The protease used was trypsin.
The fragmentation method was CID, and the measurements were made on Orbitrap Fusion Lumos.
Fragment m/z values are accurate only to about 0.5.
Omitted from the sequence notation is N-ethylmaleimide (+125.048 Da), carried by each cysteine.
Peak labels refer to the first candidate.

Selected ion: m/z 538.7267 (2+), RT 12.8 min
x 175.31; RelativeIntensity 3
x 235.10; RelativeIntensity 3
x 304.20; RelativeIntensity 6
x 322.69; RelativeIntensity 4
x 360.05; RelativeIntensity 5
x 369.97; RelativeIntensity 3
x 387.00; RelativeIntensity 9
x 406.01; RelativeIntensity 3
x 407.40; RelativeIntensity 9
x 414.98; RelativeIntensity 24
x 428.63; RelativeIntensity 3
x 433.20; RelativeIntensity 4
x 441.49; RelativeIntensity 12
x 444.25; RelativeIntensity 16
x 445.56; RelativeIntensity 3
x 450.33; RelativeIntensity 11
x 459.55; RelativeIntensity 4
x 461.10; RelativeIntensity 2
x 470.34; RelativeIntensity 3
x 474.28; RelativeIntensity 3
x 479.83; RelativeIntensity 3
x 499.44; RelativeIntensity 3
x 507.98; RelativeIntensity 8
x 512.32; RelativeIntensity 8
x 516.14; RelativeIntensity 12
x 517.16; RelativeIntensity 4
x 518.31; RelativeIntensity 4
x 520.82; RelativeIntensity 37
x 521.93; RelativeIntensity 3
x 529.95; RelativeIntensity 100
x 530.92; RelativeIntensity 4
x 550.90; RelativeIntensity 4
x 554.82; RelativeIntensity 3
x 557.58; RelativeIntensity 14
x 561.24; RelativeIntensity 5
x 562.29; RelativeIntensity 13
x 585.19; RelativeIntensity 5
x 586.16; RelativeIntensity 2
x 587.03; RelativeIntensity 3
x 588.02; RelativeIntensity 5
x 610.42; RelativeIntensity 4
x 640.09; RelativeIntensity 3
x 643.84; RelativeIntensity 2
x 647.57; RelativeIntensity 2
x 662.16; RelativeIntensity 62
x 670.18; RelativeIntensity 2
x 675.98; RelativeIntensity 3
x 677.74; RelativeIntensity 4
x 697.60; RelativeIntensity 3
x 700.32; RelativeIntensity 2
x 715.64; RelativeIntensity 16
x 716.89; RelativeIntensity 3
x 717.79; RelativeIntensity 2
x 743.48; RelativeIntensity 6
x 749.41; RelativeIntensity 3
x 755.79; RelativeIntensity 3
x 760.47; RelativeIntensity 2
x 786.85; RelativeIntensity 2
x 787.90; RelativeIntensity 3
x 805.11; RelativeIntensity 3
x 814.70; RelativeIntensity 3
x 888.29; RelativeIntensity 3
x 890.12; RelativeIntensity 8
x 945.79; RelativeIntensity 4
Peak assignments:
304.20	y2
433.20	y3
561.24	y4
662.16	y5
414.98	b2
516.14	b3
387.00	a2
529.95	p-H2O^2+
517.16	b3 isotope
Interpretation: WCTQEER (very high)
Calculated mass: 1075.4393 Da
Error: -0.4 ppm
Explained intensity: 43%
Residues the ladder does not order: W1-C2, E6-R7